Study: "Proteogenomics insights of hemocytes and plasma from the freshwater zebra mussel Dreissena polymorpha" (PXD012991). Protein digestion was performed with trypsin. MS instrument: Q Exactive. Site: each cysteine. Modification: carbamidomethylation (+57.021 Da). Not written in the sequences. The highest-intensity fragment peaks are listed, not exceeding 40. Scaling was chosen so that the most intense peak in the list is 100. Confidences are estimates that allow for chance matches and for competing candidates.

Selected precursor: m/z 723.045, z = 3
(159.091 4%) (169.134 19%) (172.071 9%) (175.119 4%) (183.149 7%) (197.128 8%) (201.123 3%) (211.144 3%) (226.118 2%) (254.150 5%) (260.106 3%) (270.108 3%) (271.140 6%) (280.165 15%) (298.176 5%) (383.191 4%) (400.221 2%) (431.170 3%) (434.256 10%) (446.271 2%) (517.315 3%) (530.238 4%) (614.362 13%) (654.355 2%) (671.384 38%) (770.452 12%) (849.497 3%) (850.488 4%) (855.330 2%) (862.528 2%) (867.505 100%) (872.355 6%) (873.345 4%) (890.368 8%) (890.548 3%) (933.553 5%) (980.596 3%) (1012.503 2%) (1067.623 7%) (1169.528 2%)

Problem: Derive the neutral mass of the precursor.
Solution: 2166.113 Da [(m/z − 1.00728) × 3].

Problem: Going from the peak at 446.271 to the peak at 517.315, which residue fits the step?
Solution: The gap is 71.044, which matches alanine (A), residue mass 71.037.

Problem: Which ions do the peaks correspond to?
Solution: 867.505 -> y9; 671.384 -> y7; 169.134 -> int. PV-CO; 280.165 -> int. SPI-H2O; 614.362 -> y6; 770.452 -> y8; 434.256 -> y9++; 172.071 -> b2; 197.128 -> int. PV; 890.368 -> b9; 183.149 -> int. PI-CO; 1067.623 -> y11; 271.140 -> b3; 872.355 -> b9-H2O; 298.176 -> int. SPI; 254.150 -> int. PVG; 175.119 -> y1; 873.345 -> b9-NH3; 530.238 -> b5; 211.144 -> int. PI; 849.497 -> y9-H2O; 431.170 -> b4; 201.123 -> int. IS; 260.106 -> int. VC; 517.315 -> y5; 980.596 -> y10; 1169.528 -> b12-H2O; 446.271 -> y4; 654.355 -> y7-NH3; 226.118 -> int. GPA

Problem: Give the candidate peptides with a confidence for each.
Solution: GNVCVDTGSPISIPVGPATLGR
Estimated confidence: confident
Lower-ranked matches: none

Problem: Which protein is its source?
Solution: ATP synthase subunit beta (DPMN_063231, A0A9D4HJY7), residues 117 to 138.

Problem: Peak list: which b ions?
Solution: b2, b3, b4, b5 and b9.

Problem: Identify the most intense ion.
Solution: m/z: 867.505 | Ion: y9 | Description: the last 9 residues (PVGPATLGR), charge 1+